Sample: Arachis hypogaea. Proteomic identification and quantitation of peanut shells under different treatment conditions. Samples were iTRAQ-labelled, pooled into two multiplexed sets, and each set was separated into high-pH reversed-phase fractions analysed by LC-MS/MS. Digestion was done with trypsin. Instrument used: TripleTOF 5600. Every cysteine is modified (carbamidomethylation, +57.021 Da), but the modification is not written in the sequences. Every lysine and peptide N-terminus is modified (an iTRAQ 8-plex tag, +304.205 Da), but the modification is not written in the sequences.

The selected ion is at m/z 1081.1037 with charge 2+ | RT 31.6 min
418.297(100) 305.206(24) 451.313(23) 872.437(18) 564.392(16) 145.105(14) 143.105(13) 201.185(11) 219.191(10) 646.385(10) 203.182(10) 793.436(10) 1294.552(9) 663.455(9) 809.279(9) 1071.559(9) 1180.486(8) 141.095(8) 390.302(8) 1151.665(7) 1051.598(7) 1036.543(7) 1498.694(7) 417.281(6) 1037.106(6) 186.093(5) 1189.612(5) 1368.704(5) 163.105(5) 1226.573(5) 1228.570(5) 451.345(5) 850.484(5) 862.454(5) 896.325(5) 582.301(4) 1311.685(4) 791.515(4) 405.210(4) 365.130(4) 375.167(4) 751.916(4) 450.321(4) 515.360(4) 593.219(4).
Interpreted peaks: 390.30 is a1, 418.30 is b1, 451.31 is y1, 564.39 is y2, 593.22 is internal PMFGC, 646.39 is b3, 791.52 is y4, 850.48 is b5, 872.44 is y13^2, 1151.67 is y8, 1226.57 is b8, 1311.69 is y9, 1368.70 is y10, 1498.69 is b11
Likeliest peptide: LPMFGCTDSGQVIK (confidence 0.99)
Elemental formula: C81[13C]14H157N23[15N]2O27S2 | Precursor error: +18.3 ppm | Cleavages seen: 10 of 13 | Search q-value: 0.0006 | Protein's organism: Arachis hypogaea | Residues the ladder does not order: P2-M3, T7-D8, S9-G10